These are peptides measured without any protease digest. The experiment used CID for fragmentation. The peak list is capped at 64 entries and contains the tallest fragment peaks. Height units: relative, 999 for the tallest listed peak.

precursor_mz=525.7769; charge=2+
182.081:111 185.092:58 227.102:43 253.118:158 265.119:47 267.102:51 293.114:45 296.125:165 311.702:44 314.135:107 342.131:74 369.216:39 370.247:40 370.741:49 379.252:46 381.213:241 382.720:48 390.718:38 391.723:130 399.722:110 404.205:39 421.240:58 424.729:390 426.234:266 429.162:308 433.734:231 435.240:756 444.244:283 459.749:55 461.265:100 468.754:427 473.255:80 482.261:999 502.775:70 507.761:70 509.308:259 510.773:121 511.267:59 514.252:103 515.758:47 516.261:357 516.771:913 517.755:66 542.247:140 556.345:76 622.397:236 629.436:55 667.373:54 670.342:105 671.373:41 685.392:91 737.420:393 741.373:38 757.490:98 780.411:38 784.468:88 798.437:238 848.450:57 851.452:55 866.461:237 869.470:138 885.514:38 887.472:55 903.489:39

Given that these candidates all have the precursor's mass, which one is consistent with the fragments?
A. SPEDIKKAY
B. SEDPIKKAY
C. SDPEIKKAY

Best fit: A
b and y ions matched: 20 for A, 14 for B and 14 for C.

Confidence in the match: almost certain
Assignments:
182.081 y1
253.118 y2
381.213 y3
509.308 y4
622.397 y5
311.702 y5++
737.420 y6
369.216 y6++
866.461 y7
433.734 y7++
482.261 y8++
185.092 b2
314.135 b3
429.162 b4
542.247 b5
670.342 b6
798.437 b7
399.722 b7++
869.470 b8
435.240 b8++
848.450 y7-H2O
424.729 y7-H2O++
473.255 y8-H2O++
296.125 b3-H2O
390.718 b7-H2O++
426.234 b8-H2O++
514.252 a5
516.771 prec-H2O++
227.102 PE internal
342.131 PED internal